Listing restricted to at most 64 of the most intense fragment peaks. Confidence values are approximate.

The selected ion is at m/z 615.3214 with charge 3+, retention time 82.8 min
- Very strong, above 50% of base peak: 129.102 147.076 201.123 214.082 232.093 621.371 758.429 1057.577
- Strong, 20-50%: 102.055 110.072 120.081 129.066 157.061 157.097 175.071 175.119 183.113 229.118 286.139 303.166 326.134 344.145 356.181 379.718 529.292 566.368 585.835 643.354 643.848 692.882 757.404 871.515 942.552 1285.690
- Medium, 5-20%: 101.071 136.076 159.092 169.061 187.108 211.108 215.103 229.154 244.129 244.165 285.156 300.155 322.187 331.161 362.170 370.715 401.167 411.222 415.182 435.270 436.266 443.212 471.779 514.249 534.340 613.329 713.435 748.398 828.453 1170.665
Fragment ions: 175.119 = y1 +R | 322.187 = y2 +F | 435.270 = y3 +L | 534.340 = y4 +V | 621.371 = y5 +S | 758.429 = y6 +H | 379.718 = y6++ | 871.515 = y7 +L | 942.552 = y8 +A | 471.779 = y8++ | 1057.577 = y9 +D | 529.292 = y9++ | 1170.665 = y10 +I | 585.835 = y10++ | 1285.690 = y11 +D | 643.354 = y11++ | 692.882 = y12++ +V | 757.404 = y13++ +E | 175.071 = b2 +SS | 232.093 = b3 +G | 331.161 = b4 +V | 370.715 = y6-H2O++ | 748.398 = y13-H2O++ | 157.061 = b2-H2O | 214.082 = b3-H2O | 147.076 = a2 | 303.166 = a4 | 129.102 = int GV-CO | 157.097 = int GV | 187.108 = int SV | 201.123 = int VE-CO | 211.108 = int VE-H2O | 215.103 = int VD | 229.118 = int VE | 244.129 = int SGV | 286.139 = int GVE | 300.155 = int IDA | 326.134 = int EVD-H2O | 344.145 = int EVD | 415.182 = int DIDA | 443.212 = int VEVD | 102.055 = immonium E | 110.072 = immonium H | 120.081 = immonium F
Assignment: SSGVEVDIDALHSVLFR
Confidence: near certain, 99%
PTMs: none; Formula: C81H130N22O27; Theoretical neutral mass: 1842.9476 Da; Explained intensity: 85%; Bond coverage: 15 of 16; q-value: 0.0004; Observed mass: 1842.942 Da; Peptide ends: one end was not made by the enzyme

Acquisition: Sample from Drosophila melanogaster. Protein digestion was performed with trypsin. Instrument: Q Exactive, HCD.